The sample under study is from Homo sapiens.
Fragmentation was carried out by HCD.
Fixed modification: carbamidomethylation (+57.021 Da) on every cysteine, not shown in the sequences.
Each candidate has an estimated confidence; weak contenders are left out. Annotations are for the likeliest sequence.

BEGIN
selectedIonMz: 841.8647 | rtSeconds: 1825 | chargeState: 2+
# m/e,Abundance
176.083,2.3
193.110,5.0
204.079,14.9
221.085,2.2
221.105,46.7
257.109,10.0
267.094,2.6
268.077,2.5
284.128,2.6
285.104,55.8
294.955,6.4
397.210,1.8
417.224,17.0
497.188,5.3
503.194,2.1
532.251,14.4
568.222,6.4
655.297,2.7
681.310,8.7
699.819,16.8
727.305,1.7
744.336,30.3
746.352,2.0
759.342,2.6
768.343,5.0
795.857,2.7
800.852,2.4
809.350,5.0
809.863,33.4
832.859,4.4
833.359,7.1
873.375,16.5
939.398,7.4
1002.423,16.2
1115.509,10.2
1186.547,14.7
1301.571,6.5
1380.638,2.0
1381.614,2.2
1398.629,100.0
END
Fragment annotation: y(3) (417.224); y(4) (532.251); y(6) (744.336); y(7) (873.375); y(8) (1002.423); y(9) (1115.509); y(10) (1186.547); y(11) (1301.571); y(12) (1398.629); y(12)^2 (699.819); y(13)^2 (768.343); b(2) (285.104); b(4) (497.188); b(5) (568.222); b(6) (681.310); b(8) (939.398); y(6)-NH3 (727.305); y(13)-H2O^2 (759.342); b(2)-CH4SO (221.105); b(2)-H2O (267.094); b(7)-CH4SO (746.352); a(2) (257.109); precursor-CH4SO^2 (809.863); precursor-H2O^2 (832.859); precursor-NH3^2 (833.359); PDA internal (284.128); PDAL internal (397.210); PDALEE internal (655.297)
Peptide: M[Oxidation]HPDALEEPDDQNR
P(correct): 99%
PTMs: oxidation on M1
Chemical formula: C67H103N21O28S
Theoretical neutral mass: 1681.7002 Da
Precursor mass error: +8.7 ppm
Source protein: Low affinity immunoglobulin gamma Fc region receptor II-b (FCGR2B, P31994)
Organism: Homo sapiens
Observed mass: 1681.715 Da
Residues the ladder does not order: P9-D10, Q12-R14